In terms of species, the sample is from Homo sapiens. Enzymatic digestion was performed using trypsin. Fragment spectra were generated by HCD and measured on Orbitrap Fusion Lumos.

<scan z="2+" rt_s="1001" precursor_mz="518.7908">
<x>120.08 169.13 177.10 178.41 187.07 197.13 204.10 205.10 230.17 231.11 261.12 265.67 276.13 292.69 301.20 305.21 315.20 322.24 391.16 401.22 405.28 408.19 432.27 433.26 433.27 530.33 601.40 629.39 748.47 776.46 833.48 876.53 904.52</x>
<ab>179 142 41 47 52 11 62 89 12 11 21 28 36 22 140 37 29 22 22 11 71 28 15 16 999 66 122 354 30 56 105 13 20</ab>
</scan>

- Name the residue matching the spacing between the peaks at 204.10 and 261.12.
  Spacing 57.02 -> glycine (G), residue mass 57.02.

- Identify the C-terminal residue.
  N (asparagine).

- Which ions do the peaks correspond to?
  b(1) (433.27); b(3) (629.39); immonium F (120.08); int PV-CO (169.13); a(3) (601.40); b(5) (833.48); int FG (205.10); a(1) (405.28); b(2) (530.33); y(2) (204.10); b(4) (776.46); y(2)-NH3 (187.07); int FG-CO (177.10); tag ion (305.21); int FGA (276.13); a(4) (748.47); y(4) (408.19); y(4)-NH3 (391.16); y(3) (261.12); b(6) (904.52); a(6) (876.53); int PV (197.13); int PVFG (401.22)

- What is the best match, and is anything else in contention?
  1. [+304.2071]-QPVFGAN | 99%

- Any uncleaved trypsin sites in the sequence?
  Zero.

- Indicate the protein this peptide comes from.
  WW domain-binding protein 2 (WBP2, Q969T9), residues 84 to 90.

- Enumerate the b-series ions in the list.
  b1, b2, b3, b4, b5 and b6.

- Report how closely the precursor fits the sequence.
  The calculated m/z comes out at 518.7910, for an error of -0.3 ppm.